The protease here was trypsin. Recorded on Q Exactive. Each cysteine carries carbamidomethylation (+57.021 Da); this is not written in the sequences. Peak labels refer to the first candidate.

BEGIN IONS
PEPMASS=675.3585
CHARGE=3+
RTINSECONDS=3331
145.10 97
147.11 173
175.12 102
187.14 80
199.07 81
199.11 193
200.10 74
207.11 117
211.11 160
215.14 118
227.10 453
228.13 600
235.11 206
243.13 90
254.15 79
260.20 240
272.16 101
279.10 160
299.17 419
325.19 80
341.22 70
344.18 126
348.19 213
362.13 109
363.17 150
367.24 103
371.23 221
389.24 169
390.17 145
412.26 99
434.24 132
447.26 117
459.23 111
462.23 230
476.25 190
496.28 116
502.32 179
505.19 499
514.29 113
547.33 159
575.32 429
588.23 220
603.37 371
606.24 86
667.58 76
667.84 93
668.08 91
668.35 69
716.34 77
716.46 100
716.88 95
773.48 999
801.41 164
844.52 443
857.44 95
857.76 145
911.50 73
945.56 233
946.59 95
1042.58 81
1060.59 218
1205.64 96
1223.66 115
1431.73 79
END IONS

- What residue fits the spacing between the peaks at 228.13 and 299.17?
  Gap 71.04: alanine (A), residue mass 71.04.

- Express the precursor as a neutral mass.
  Take the m/z, subtract 1.00728, multiply what remains by 3, and you get 2023.054 Da.

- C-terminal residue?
  Residue: lysine (K).

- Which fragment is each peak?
  147.11 -> y1, 187.14 -> int. LT-CO, 199.11 -> int. PE-CO, 200.10 -> int. QA, 207.11 -> int. AY-CO, 211.11 -> b2-NH3, 215.14 -> int. LT, 227.10 -> int. PE, 228.13 -> b2, 235.11 -> int. AY, 243.13 -> int. IE, 254.15 -> int. GLT-H2O, 260.20 -> y2, 272.16 -> int. GLT, 279.10 -> int. YD, 299.17 -> b3, 344.18 -> int. TIE, 348.19 -> int. AYL, 363.17 -> int. QAY, 371.23 -> y3-H2O, 389.24 -> y3, 390.17 -> int. PEY, 434.24 -> a4, 462.23 -> b4, 476.25 -> int. QAYL, 502.32 -> y4, 505.19 -> int. PEYD, 547.33 -> a5, 575.32 -> b5, 603.37 -> y5, 606.24 -> int. PEYDT, 716.46 -> y6, 773.48 -> y7, 801.41 -> b7, 844.52 -> y8, 945.56 -> y9, 1042.58 -> y10-H2O, 1060.59 -> y10, 1205.64 -> y11-H2O, 1223.66 -> y11

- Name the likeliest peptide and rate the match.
  VQAYLPEYDTAGLTIEIK - 99%